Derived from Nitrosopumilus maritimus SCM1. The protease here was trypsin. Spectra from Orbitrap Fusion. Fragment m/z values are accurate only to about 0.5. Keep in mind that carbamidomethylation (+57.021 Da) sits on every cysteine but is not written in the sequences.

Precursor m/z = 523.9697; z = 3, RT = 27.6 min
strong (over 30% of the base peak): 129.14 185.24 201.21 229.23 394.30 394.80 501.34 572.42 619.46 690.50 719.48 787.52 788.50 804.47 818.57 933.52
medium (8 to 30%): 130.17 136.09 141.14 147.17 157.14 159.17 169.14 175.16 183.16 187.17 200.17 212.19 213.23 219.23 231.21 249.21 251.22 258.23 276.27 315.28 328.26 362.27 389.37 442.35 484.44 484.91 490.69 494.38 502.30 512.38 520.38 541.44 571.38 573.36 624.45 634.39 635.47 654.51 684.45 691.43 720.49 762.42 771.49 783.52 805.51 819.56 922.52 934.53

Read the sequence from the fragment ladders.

The precursor ion (m/z 523.9697, charge 3+) has a neutral mass of 1568.887 Da.

The y-ion series, read from the C-terminus, with a start of 19.018 (water plus a proton):
y1 147.17: +128.15 = K/Q
y2 276.27: +129.10 = E
y3 389.37: +113.10 = L/I
y4 520.38: +131.01 = M
y5 619.46: +99.08 = V
y6 690.50: +71.04 = A
y7 787.52: +97.02 = P
How far from the last y ion to MH+? 782.37 = unidentified residues

b series, read from the N-terminus, starting from a proton (1.007):
b 541.44: +540.43 = unidentified residues
b 654.51: +113.07 = L/I
b 783.52: +129.01 = E

These steps get as far as <540.43>LEPAVMLE(K/Q), leaving the gaps open. Each L may be isoleucine.

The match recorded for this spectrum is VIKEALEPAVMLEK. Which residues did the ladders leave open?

540.43 Da is VIKEA, whose residues add up to 540.327.
Its calculated mass is 1568.885 Da, and the precursor gives 1568.887.

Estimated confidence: 99%
Interpreted peaks: 147.17 (y1); 276.27 (y2); 389.37 (y3); 520.38 (y4); 619.46 (y5); 690.50 (y6); 787.52 (y7); 394.30 (y7^2); 541.44 (b5); 654.51 (b6); 783.52 (b7); 129.14 (y1-18); 258.23 (y2-18); 185.24 (a2); 442.35 (a4); 691.43 (y6+i); 788.50 (y7+i)